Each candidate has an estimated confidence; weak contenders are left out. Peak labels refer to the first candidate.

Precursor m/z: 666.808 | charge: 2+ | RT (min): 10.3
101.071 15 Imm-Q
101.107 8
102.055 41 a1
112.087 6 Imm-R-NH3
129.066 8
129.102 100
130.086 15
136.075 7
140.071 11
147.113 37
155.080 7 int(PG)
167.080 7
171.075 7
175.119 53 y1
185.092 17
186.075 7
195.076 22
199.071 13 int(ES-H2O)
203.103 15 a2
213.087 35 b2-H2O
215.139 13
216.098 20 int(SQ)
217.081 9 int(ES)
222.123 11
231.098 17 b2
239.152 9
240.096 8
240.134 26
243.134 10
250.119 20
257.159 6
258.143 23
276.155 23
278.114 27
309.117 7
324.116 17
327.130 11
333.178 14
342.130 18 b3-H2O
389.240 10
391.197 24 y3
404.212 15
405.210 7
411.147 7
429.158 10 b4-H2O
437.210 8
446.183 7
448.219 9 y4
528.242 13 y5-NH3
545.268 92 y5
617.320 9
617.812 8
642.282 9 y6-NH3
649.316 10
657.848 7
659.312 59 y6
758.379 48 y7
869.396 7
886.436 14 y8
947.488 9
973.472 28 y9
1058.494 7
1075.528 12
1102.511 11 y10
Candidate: ETESQVNPGSER (almost certain, 99%)
Modifications: none
Calculated monoisotopic mass: 1331.5953 Da
Share of listed intensity explained: 49%
Bond coverage: 9 of 11
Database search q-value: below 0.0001
Source protein: Tr-type G domain-containing protein (EFL1, A0ABI7XSQ3)
Location: 193-204
Organism: Felis catus
Measured neutral mass: 1331.601 Da

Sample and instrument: The origin of the sample is Felis catus. Sample details: material: brain tissue; health: healthy. The proteins underwent trypsin digestion. Mass spectrometer Q Exactive HF, fragmentation HCD.